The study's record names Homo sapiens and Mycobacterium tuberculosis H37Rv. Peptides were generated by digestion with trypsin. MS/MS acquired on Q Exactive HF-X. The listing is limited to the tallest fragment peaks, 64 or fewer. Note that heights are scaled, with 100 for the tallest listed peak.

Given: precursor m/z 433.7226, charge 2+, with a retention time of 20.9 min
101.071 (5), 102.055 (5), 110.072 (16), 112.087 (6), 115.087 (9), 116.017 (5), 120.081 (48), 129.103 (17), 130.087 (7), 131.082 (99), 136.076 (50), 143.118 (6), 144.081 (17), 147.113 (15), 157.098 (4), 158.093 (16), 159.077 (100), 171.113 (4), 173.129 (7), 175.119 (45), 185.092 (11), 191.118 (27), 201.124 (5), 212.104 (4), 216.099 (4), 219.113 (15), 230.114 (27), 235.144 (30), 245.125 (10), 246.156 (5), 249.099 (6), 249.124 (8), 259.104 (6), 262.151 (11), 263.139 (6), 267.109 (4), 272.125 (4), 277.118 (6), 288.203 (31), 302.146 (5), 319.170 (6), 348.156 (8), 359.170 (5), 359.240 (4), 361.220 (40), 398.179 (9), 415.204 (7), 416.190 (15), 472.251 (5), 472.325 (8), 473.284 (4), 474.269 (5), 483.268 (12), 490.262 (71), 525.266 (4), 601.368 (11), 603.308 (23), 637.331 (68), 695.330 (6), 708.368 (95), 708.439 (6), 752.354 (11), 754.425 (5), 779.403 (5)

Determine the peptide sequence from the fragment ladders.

Taking the precursor at m/z 433.7226 with its charge of 2+, we get a neutral mass of 865.431 Da.

We read the y series from the C-terminus, starting from water plus a proton (19.018):
y1 175.119: +156.101 = R
y2 262.151: +87.032 = S
y3 361.220: +99.069 = V
y4 490.262: +129.042 = E
y5 637.331: +147.069 = F
y6 708.368: +71.037 = A
y7 779.403: +71.035 = A
From the end of the y ladder to the whole peptide (MH+): 87.03 = S

b series, N-terminal residue first, counted from a proton (1.007):
b2 159.077: +158.070 = possibly A + S, or G + T
b3 230.114: +71.037 = A

SAAFEVSR is the matched peptide, and its calculated mass is 865.429 Da.

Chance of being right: 99%
Ions assigned:
| m/z | ion |
|---|---|
| 175.12 | y1 |
| 262.15 | y2 |
| 361.22 | y3 |
| 490.26 | y4 |
| 637.33 | y5 |
| 319.17 | y5^2+ |
| 708.37 | y6 |
| 779.40 | y7 |
| 159.08 | b2 |
| 230.11 | b3 |
| 158.09 | y1-17 |
| 245.13 | y2-17 |
| 472.25 | y4-18 |
| 212.10 | b3-18 |
| 359.17 | b4-18 |
| 131.08 | a2 |
| 191.12 | AF-28 internal |
| 219.11 | AF internal |
| 249.12 | FE-28 internal |
| 277.12 | FE internal |
| 348.16 | AFE internal |
| 102.06 | immonium E |
| 112.09 | immonium R-17 |
| 120.08 | immonium F |